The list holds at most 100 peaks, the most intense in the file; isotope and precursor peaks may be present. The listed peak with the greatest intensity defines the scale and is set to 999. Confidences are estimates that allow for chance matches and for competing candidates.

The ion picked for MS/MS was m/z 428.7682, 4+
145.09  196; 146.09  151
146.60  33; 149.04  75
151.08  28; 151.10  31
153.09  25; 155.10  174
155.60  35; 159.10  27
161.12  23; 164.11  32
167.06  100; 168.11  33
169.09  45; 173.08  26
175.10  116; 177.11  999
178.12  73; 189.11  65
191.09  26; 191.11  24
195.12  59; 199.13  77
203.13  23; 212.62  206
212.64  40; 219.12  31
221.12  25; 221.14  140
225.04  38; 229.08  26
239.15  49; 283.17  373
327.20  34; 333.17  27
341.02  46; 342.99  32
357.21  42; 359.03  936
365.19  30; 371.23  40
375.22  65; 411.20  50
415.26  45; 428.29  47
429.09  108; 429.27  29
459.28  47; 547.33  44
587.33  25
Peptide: [Acetyl]-KLSLVAAMLLLLSAAR (prob. 55%)
Observed mass: 1711.044 Da
Ions assigned: b3-H2O 2+ (177.11), b3 (371.23), y3 2+ (159.10)

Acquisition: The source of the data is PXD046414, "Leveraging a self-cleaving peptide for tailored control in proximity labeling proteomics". Sample organism: Homo sapiens. Conditions of this sample: material: cells; extract: streptavidin pull-down of biotinylated proteins. The proteins had been digested by trypsin. Data acquired on Q Exactive HF. Note that fragments of known charge are reported as if singly charged.